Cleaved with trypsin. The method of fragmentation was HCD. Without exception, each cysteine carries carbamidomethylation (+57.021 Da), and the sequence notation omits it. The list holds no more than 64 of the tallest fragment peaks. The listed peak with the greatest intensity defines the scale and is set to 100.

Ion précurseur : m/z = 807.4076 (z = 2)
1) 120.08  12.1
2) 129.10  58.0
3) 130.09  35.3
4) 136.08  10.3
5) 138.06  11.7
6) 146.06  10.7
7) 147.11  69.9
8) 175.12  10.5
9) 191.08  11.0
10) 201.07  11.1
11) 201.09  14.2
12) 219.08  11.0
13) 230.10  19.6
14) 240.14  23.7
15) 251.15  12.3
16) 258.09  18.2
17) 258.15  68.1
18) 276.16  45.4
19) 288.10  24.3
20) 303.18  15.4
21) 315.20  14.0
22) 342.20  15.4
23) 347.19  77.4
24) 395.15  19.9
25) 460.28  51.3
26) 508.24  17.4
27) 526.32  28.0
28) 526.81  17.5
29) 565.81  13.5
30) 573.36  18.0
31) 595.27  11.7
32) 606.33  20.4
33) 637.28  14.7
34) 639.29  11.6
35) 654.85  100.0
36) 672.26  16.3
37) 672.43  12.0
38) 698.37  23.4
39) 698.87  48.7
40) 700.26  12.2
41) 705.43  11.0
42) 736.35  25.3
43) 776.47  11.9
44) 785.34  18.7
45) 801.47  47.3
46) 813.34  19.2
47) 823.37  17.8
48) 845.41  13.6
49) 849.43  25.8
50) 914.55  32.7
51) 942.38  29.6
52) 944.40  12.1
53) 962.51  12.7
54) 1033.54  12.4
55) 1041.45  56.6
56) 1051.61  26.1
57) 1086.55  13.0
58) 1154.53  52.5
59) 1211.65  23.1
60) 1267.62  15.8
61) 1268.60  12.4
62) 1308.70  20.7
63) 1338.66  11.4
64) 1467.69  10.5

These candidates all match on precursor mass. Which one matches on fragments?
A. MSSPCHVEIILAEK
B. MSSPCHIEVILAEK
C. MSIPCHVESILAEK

Option B: MSSPCHIEVILAEK. The b and y ions that match come to 20 for A, 24 for B and 12 for C.

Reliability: 99%
Peaks accounted for:
* 129.10 = y1-H2O
* 130.09 = y1-NH3
* 147.11 = y1
* 191.08 = a2
* 201.07 = b2-H2O
* 201.09 = AE internal
* 219.08 = b2
* 230.10 = PC-CO internal
* 251.15 = HI internal
* 258.09 = PC internal
* 258.15 = y2-H2O
* 276.16 = y2
* 288.10 = b3-H2O
* 342.20 = IEV internal
* 347.19 = y3
* 395.15 = PCH internal
* 460.28 = y4
* 508.24 = PCHI internal
* 526.32 = y9 2+
* 573.36 = y5
* 606.33 = y10 2+
* 637.28 = PCHIE internal
* 654.85 = y11 2+
* 672.26 = a6
* 672.43 = y6
* 698.37 = y12 2+
* 700.26 = b6
* 736.35 = PCHIEV internal
* 785.34 = a7
* 801.47 = y7
* 813.34 = b7
* 914.55 = y8
* 942.38 = b8
* 1041.45 = b9
* 1051.61 = y9
* 1154.53 = b10
* 1211.65 = y10
* 1267.62 = b11
* 1308.70 = y11
* 1338.66 = b12
* 1467.69 = b13